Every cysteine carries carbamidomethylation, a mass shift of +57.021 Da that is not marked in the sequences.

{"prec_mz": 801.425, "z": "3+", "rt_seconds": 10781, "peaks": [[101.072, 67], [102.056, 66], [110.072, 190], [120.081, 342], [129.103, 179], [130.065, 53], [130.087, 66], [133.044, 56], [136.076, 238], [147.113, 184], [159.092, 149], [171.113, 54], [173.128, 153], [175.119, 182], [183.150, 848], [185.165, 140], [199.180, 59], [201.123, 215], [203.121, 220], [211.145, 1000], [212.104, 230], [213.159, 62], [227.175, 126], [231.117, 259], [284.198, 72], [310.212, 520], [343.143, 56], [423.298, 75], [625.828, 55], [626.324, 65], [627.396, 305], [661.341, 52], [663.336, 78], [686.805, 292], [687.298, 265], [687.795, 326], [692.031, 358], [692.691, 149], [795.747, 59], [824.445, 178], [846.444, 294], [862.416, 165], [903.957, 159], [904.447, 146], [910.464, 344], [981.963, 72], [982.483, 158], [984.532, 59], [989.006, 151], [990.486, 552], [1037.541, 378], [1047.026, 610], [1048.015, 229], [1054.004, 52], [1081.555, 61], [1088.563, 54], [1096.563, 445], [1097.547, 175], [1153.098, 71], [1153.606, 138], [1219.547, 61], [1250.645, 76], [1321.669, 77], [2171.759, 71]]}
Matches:
1. PLVLCGDLNVAHEEIDLRNPK (99%)
Mods: only the fixed ones; Elemental formula: C104H172N30O33S; Monoisotopic mass: 2401.2424 Da; Source protein: DNA repair nuclease/redox regulator APEX1 (APEX1, P27695); Protein positions: 204-224
Annotated peaks: 147.113 = y1 | 627.396 = y5 | 984.532 = y8 | 1250.645 = y10 | 625.828 = y10 2+ | 1321.669 = y11 | 661.341 = y11 2+ | 824.445 = y14 2+ | 910.464 = y16 2+ | 990.486 = y17 2+ | 1047.026 = y18 2+ | 1096.563 = y19 2+ | 1153.098 = y20 2+ | 211.145 = b2 | 310.212 = b3 | 423.298 = b4 | 982.483 = b9 | 1081.555 = b10 | 129.103 = y1-H2O | 130.087 = y1-NH3 | 981.963 = y17-NH3 2+ | 183.150 = a2 | 795.747 = prec-NH3 3+ | 171.113 = internal-VA | 185.165 = internal-LV-CO | 212.104 = internal-NP | 213.159 = internal-LV | 102.056 = immonium E | 110.072 = immonium H | 133.044 = immonium C(cam) | 626.324 = y10 2+ isotope | 1153.606 = y20 2+ isotope

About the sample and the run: The sample was obtained from Homo sapiens. Sample details: material: cell line; strain: TOV112D. Enzymatic digestion was performed using trypsin. Note that fragmentation was by HCD.